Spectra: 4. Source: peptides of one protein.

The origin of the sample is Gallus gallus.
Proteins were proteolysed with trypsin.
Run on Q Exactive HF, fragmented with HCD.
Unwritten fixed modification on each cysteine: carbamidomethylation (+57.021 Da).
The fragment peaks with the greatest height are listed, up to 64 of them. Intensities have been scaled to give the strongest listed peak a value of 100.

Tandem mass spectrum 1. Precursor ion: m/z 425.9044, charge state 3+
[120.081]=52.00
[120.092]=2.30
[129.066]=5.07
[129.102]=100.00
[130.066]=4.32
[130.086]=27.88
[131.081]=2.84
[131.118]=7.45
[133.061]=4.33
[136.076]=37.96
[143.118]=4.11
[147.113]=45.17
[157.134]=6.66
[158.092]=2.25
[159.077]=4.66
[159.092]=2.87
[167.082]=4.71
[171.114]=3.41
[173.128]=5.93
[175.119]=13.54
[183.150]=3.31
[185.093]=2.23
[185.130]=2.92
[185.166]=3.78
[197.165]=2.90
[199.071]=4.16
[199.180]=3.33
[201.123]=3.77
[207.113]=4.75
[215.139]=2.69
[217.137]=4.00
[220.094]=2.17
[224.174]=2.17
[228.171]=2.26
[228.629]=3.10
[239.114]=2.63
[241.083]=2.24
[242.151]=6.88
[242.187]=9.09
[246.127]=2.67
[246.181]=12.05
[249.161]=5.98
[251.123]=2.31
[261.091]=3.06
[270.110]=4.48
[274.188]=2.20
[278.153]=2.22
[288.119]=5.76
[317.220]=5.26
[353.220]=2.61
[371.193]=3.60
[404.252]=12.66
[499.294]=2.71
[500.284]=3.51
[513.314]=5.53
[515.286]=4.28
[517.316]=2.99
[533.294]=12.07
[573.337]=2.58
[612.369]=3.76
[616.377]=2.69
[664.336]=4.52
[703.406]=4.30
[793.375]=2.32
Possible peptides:
- LKLQEMESAVK [0.99]
Interpreted peaks: y1-H2O (129.102); y1-NH3 (130.086); y1 (147.113); b2-H2O (224.174); y2-H2O (228.171); b2 (242.187); y2 (246.181); internal ESA-H2O (270.110); internal ESA (288.119); y3 (317.220); internal LQE (371.193); y4 (404.252); y5-H2O (515.286); y5 (533.294); b5 (612.369); y6 (664.336); y7 (793.375)

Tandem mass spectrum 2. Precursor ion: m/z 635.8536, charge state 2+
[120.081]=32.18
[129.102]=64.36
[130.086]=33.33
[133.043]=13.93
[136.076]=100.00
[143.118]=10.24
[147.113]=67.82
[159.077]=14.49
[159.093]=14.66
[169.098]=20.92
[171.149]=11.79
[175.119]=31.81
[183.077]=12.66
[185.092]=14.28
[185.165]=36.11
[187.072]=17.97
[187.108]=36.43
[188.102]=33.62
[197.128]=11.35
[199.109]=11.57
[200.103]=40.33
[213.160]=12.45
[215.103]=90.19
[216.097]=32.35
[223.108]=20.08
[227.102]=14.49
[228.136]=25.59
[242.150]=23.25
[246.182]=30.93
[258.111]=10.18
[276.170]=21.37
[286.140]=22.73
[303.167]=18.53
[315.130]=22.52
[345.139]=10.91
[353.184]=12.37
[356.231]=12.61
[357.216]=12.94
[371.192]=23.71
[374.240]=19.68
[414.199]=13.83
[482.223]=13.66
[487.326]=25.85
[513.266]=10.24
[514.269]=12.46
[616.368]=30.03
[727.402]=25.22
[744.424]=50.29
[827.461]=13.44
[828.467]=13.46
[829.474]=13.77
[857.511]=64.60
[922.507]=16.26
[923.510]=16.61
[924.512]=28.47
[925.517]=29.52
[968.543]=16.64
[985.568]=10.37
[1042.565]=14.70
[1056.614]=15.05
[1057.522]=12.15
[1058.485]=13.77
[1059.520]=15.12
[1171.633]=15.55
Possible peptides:
- VDAQLQELQVK [0.99]
Interpreted peaks: y1-H2O (129.102); y1-NH3 (130.086); y1 (147.113); a2 (187.108); b2 (215.103); y2 (246.182); b3 (286.140); internal DAQ (315.130); internal LQE-H2O (353.184); y3-H2O (356.231); y3-NH3 (357.216); internal LQE (371.192); y3 (374.240); b4 (414.199); y4 (487.326); y5 (616.368); y6-NH3 (727.402); y6 (744.424); y7 (857.511); y8-NH3 (968.543); y8 (985.568); y9 (1056.614); y10 (1171.633)

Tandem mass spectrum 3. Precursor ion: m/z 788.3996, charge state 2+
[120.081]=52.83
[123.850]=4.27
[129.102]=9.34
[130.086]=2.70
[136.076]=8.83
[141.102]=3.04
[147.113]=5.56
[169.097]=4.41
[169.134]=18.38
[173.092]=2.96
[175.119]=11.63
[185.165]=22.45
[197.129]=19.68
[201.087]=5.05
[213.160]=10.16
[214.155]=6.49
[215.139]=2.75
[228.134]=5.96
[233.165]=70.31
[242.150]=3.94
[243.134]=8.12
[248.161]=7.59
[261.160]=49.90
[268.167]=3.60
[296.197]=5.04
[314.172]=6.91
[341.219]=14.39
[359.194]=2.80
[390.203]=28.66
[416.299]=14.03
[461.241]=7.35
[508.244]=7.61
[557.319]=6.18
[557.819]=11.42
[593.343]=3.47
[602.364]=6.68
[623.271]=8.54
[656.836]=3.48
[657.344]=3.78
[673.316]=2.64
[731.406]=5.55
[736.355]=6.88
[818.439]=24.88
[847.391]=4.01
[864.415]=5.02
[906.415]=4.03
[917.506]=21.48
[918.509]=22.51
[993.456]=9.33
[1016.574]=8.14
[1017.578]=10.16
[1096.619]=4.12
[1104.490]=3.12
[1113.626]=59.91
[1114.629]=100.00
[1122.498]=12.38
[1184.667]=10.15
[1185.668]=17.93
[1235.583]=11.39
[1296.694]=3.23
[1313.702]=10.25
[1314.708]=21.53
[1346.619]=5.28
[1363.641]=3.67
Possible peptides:
- IVQLEEQLDMETK [0.99]
Interpreted peaks: y1-H2O (129.102); y1-NH3 (130.086); y1 (147.113); a2 (185.165); b2 (213.160); y2 (248.161); b3 (341.219); y3-H2O (359.194); y4 (508.244); y5 (623.271); y11-H2O++ (673.316); y6 (736.355); y7-NH3 (847.391); y7 (864.415); y8 (993.456); y9-H2O (1104.490); y9 (1122.498); y10 (1235.583); y11-NH3 (1346.619); y11 (1363.641)
Looks chimeric with: FLEAPVVSEADKLR (2+), giving y1 (175.119); b2 (261.160); b3 (390.203); y3 (416.299); b4 (461.241); y5 (602.364); y6 (731.406); y7 (818.439); y8 (917.506); y9 (1016.574); y10 (1113.626); y11 (1184.667); y12 (1313.702)

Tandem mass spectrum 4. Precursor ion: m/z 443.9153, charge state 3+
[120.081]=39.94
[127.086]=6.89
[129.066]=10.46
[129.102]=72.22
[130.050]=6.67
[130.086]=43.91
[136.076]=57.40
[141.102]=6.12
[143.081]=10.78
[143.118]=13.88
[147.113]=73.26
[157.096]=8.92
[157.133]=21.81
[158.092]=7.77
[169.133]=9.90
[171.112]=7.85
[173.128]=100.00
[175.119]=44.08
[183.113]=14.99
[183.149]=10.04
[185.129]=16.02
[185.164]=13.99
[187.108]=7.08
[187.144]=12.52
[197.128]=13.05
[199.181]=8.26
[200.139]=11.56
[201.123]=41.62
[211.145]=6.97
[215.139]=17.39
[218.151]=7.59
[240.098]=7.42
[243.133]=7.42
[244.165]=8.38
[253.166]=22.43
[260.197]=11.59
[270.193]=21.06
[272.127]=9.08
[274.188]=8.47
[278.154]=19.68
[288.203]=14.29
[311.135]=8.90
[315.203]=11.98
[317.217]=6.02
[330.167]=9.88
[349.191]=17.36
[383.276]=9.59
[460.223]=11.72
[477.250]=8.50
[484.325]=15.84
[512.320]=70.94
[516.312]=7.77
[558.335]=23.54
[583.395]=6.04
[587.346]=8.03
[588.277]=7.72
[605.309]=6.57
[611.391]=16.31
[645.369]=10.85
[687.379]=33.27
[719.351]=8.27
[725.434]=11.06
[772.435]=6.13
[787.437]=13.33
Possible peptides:
- LRLEVNQQAMK [0.99]
Interpreted peaks: b2-NH3++ (127.086); y1-H2O (129.102); y1-NH3 (130.086); y1 (147.113); b2-NH3 (253.166); b2 (270.193); y2 (278.154); y3 (349.191); b3 (383.276); y4-NH3 (460.223); y4 (477.250); a4 (484.325); b4 (512.320); a5 (583.395); y5-NH3 (588.277); y5 (605.309); b5 (611.391); y6 (719.351); b6 (725.434)

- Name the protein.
  Myosin-9 (MYH9, P14105).